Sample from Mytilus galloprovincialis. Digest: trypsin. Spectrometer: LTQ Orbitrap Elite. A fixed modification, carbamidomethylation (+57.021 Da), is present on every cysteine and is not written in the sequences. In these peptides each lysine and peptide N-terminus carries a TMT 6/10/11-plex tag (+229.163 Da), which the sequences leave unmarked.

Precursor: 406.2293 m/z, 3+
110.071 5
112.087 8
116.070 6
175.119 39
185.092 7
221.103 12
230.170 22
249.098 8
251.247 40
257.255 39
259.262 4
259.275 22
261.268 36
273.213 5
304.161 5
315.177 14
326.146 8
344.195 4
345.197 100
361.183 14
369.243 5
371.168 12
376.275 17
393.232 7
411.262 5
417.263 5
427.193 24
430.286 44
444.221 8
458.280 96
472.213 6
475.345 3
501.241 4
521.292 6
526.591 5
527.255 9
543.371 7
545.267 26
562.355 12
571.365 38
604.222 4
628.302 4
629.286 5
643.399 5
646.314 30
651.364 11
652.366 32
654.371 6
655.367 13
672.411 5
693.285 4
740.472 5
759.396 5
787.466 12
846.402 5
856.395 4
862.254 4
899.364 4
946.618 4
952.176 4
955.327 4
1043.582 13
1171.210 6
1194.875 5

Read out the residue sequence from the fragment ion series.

The precursor at m/z 406.2293 with charge 3+ has a neutral mass of 1215.666 Da.

The y-ion series, read from the C-terminus, with a start of 19.018 (water plus a proton):
y1 175.119: +156.101 = R
y2 304.161: +129.042 = E
y(n) 646.314: +342.153 = a gap, not read here
y(n) 759.396: +113.082 = L/I
Difference between MH+ and the last y ion: 457.28 = perhaps D + L/I, or E + V, after taking off the terminal +229.16 (order unknown)

b series | from N-terminus | start H+ (1.007):
b1 345.197: +344.190 = D with the terminal +229.16
b2 458.280: +113.083 = L/I
b3 571.365: +113.085 = L/I

From these steps alone: DLL<gap 342.153>ER. L is written for L/I.

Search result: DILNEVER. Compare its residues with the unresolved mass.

Gap 342.153 -> NEV (342.154)
Total: 1215.666 Da calculated, 1215.666 Da from the precursor.

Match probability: 0.95
Peaks accounted for:
175.119	y(1)
304.161	y(2)
646.314	y(5)
759.396	y(6)
345.197	b(1)
458.280	b(2)
571.365	b(3)
628.302	y(5)-H2O
629.286	y(5)-NH3
430.286	a(2)
543.371	a(3)
112.087	immonium R-NH3
230.170	tag ion